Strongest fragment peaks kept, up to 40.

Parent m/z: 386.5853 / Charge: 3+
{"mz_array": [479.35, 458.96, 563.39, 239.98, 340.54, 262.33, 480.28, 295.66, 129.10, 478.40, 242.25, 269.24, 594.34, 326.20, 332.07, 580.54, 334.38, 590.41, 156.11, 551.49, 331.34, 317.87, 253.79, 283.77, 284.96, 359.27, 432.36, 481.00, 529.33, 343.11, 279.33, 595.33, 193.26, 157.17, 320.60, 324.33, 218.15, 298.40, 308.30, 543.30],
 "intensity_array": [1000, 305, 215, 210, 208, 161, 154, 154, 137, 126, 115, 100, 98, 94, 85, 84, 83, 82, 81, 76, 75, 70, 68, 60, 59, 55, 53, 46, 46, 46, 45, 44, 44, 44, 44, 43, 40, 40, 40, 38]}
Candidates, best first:
1. LKPLVQPLLH, 98%
PTMs: none
Explained intensity: 46%
Backbone bonds with an ion: 5 of 9
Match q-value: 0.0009
Residues whose order the peaks leave open: L1-K2, P3-V5, P7-L8
Ion assignments: 156.11 (y1); 242.25 (b2); 269.24 (y2); 340.54 (b6++); 458.96 (y8++); 479.35 (y4); 480.28 (y4 iso1); 551.49 (b5); 590.41 (y5-NH3)

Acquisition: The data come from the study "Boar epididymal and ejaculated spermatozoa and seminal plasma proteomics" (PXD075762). organism=Sus scrofa domesticus. SDS protein extraction, SDS-PAGE (4-20%) cut into 20 bands, in-gel digestion, C18 zip-tip cleanup; nanoLC (PepMap C18 50 cm, 90 min gradient) on LTQ Orbitrap Velos, positive DDA top-20 CID. Recorded for this sample: strain: Pietrain; material: epididymal spermatozoa; health: mature fertile; fraction: gel band 14; extract: SDS extraction, SDS-PAGE in-gel tryptic digest. Protein digestion was performed with trypsin. Instrument: LTQ Orbitrap Velos; fragmentation: CID. Fragment m/z values are accurate only to about 0.5.